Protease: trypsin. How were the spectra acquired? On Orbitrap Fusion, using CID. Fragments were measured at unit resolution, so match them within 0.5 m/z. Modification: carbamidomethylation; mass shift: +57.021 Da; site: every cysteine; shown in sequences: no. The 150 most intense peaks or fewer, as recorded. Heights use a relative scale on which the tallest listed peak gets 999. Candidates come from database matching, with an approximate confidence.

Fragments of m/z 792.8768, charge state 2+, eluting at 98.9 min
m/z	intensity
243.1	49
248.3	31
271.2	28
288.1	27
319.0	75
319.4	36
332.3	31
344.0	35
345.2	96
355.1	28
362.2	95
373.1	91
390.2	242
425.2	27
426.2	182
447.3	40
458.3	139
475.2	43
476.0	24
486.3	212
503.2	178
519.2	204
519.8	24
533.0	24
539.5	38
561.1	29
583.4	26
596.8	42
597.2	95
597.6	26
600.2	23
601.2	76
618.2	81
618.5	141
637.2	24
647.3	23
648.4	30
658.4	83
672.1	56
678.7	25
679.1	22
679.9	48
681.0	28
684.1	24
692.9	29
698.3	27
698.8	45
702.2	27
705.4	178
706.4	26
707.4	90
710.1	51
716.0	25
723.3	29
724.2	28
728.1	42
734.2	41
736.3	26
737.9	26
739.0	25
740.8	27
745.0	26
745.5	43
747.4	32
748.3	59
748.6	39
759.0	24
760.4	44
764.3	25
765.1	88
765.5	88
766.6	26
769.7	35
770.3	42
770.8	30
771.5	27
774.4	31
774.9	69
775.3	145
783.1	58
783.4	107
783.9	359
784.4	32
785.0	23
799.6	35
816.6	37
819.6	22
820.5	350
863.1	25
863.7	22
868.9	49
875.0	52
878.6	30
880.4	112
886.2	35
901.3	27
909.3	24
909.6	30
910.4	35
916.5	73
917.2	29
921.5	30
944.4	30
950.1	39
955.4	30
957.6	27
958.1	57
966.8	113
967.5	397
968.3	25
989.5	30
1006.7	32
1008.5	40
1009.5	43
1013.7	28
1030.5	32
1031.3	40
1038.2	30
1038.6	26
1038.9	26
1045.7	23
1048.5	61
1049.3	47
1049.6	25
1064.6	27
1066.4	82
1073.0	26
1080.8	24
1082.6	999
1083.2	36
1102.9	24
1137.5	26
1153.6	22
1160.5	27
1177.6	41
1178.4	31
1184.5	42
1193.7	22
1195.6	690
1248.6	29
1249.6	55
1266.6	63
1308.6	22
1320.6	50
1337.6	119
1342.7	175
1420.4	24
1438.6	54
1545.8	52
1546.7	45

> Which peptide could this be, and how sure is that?
GNAFLDFDSVEAATK
Posterior probability: 0.99

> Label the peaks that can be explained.
y10 1082.6, y11 1195.6, y9 967.5, precursor-H2O++ 783.9, y8 820.5, b4 or y4 390.2, b5-NH3 486.3, y5 519.2, y7 705.4, b5 503.2, y12 1342.7, y6 or b6 618.5, b13 1337.6, b8 880.4, a4 362.2, b4-NH3 373.1, y13++ 707.4, b7 765.5, b10 1066.4, b6-NH3 601.2, b12 1266.6, b12-NH3 1249.6, b14 1438.6, b13-NH3 1320.6, b3 243.1, b7-H2O 747.4, b12-H2O 1248.6, y7 isotope 706.4, b7 isotope 766.6, y9 isotope 968.3

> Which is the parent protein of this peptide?
RRM domain-containing protein (AB1Y20_020853, A0AB34JYM3), residues 278 to 292.